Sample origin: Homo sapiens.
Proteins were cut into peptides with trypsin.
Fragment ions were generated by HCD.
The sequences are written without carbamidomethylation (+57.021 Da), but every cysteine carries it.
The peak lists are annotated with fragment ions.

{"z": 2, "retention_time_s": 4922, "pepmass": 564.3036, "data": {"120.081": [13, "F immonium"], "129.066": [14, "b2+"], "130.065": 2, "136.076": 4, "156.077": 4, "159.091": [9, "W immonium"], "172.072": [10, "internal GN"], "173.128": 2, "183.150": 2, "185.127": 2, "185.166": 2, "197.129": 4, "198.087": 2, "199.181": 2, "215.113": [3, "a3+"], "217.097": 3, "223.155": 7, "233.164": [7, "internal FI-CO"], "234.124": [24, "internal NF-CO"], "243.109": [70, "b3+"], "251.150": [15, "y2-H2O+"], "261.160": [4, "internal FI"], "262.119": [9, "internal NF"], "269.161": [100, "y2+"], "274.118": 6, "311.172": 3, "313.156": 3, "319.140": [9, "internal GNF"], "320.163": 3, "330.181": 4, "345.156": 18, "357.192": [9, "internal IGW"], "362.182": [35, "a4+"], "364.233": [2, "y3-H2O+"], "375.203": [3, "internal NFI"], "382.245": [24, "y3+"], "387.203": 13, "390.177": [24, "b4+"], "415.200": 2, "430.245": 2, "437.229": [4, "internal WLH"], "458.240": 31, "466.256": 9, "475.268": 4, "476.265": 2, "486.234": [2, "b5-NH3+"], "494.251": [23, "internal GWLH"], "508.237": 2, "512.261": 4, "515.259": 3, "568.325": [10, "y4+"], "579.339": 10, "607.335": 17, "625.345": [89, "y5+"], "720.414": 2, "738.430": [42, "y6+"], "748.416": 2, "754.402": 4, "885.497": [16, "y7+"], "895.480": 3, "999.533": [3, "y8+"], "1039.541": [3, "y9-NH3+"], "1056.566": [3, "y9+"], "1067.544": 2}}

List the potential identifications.
1. AGNFIGWLHI (0.99)

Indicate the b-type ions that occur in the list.
b2, b3 and b4.

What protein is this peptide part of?
Staphylococcal nuclease domain-containing protein 1 (SND1, Q7KZF4), residues 604 to 613.